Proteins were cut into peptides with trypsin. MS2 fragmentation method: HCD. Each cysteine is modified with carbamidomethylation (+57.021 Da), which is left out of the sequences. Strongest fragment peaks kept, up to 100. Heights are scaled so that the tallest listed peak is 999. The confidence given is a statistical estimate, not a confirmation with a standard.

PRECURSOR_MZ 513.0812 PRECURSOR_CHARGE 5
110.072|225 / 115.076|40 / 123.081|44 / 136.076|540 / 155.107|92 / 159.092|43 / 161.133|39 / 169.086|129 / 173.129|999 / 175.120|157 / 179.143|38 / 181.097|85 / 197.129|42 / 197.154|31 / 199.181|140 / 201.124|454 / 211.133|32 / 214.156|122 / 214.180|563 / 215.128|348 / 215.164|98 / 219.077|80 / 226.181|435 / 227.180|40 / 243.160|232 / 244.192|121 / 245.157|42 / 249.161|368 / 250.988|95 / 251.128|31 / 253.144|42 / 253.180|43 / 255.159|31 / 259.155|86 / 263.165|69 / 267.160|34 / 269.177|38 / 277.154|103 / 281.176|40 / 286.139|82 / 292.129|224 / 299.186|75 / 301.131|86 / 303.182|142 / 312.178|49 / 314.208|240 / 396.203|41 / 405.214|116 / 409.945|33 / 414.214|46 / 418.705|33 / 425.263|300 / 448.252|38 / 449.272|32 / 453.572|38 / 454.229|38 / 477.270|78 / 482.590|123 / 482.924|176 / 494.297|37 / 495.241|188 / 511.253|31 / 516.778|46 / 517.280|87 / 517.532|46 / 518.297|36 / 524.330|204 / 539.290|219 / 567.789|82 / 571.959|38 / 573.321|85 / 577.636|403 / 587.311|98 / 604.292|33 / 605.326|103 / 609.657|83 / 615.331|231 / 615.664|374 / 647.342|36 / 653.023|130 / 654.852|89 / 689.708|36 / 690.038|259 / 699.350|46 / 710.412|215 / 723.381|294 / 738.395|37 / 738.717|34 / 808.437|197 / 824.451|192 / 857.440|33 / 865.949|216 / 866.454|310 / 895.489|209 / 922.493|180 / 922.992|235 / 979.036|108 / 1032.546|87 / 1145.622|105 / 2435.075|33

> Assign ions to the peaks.
175.12: y1, 312.18: y2, 425.26: y3, 524.33: y4, 710.41: y5, 824.45: y6, 895.49: y7, 448.25: y7^2+, 1032.55: y8, 516.78: y8^2+, 1145.62: y9, 573.32: y9^2+, 654.85: y10^2+, 723.38: y11^2+, 482.59: y11^3+, 808.44: y13^2+, 539.29: y13^3+, 865.95: y14^2+, 577.64: y14^3+, 922.49: y15^2+, 615.33: y15^3+, 979.04: y16^2+, 653.02: y16^3+, 201.12: b2, 314.21: b3, 477.27: b4, 605.33: b5, 857.44: y14-NH3^2+, 587.31: b5-H2O, 173.13: a2, 249.16: internal LY-CO, 277.15: internal LY, 286.14: internal LDG, 292.13: internal YQ, 301.13: internal HY, 405.21: internal LYQ, 414.21: internal IHY, 518.30: internal LLYQ, 110.07: imm(H), 136.08: imm(Y), 159.09: imm(W), 482.92: y11^3+ isotope, 615.66: y15^3+ isotope, 866.45: y14^2+ isotope, 922.99: y15^2+ isotope

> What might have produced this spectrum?
- SLLYQILDGIHYLHANWVLHR: secure

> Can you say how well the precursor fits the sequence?
Computed m/z 513.0813, giving -0.3 ppm error.

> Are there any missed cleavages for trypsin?
It has none.

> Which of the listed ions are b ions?
b2, b3, b4 and b5.

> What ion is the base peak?
Peak at m/z 173.129, assigned a2: the first 2 residues (SL), charge 1+, minus CO.